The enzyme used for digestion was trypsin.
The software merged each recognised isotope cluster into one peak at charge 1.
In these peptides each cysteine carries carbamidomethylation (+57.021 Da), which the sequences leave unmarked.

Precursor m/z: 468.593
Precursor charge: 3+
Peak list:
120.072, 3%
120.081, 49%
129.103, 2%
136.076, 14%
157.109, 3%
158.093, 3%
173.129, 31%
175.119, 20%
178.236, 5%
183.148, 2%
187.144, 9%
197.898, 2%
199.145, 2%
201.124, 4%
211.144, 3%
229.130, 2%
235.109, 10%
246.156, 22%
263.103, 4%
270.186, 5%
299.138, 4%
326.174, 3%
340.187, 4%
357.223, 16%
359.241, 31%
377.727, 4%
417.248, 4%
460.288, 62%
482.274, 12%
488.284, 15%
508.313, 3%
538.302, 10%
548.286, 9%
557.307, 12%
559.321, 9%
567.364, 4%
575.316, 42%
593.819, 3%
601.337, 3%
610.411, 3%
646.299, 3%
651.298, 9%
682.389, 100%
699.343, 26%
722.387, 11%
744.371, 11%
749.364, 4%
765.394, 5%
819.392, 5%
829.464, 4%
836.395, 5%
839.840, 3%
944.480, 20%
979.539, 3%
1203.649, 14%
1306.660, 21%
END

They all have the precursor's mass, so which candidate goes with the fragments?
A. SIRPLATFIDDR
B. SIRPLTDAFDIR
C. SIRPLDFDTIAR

C.

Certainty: 99%
Fragment ions: 120.08: imm(F), 157.11: y1-H2O, 158.09: y1-NH3, 173.13: a2, 175.12: y1, 183.15: internal PL-CO, 201.12: b2, 211.14: internal PL, 229.13: y2-NH3, 235.11: internal DF-CO, 246.16: y2, 263.10: internal DF, 326.17: internal PLD, 357.22: b3, 359.24: y3, 460.29: y4, 482.27: internal RPLD, 557.31: y5-H2O, 567.36: b5, 575.32: y5, 593.82: y10-NH3^2, 682.39: b6, 722.39: y6, 819.39: y7-H2O, 829.46: b7, 944.48: b8, 1203.65: y10